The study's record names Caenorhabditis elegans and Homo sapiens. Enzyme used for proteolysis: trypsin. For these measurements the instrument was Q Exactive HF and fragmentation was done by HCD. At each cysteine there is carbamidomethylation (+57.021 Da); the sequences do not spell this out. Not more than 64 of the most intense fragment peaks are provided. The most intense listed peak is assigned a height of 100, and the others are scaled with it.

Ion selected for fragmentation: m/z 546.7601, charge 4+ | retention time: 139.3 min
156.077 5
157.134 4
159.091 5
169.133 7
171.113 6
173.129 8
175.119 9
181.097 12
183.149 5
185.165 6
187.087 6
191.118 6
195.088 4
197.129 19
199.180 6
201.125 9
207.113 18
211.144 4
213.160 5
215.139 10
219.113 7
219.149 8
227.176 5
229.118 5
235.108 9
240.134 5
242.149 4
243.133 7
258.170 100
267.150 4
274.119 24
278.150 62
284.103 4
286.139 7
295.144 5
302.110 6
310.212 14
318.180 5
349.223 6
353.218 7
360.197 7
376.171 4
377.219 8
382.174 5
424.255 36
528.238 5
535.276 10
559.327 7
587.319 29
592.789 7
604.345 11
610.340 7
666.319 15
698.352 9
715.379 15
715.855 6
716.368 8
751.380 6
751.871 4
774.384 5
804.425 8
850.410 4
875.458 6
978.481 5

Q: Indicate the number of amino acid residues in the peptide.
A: 19 residues long.

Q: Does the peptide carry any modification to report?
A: Nope.

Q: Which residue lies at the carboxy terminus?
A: R = arginine.

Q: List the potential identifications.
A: DWSFFAVFDGHAGHHIANR
Confidence in the match: 0.99

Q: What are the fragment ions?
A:
  175.119 y1+
  360.197 y3+
  610.340 y5+
  804.425 y7+
  875.458 y8+
  535.276 y10++
  592.789 y11++
  666.319 y12++
  715.855 y13++
  751.380 y14++
  302.110 b2+
  284.103 b2-H2O+
  274.119 a2+
  159.091 W immonium

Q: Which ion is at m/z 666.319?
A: The ion y12++ gives the peak at m/z 666.319; it corresponds to the last 12 residues (FDGHAGHHIANR), charge 2+.

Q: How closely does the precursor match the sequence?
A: Against the calculated m/z of 546.7594, the error is +1.3 ppm.

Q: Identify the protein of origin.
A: Protein phosphatase ppm-1.A (ppm-1.A, Q19775, Caenorhabditis elegans), residues 137 to 155.

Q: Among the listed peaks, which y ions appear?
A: y1, y3, y5, y7, y8, y10, y11, y12, y13 and y14.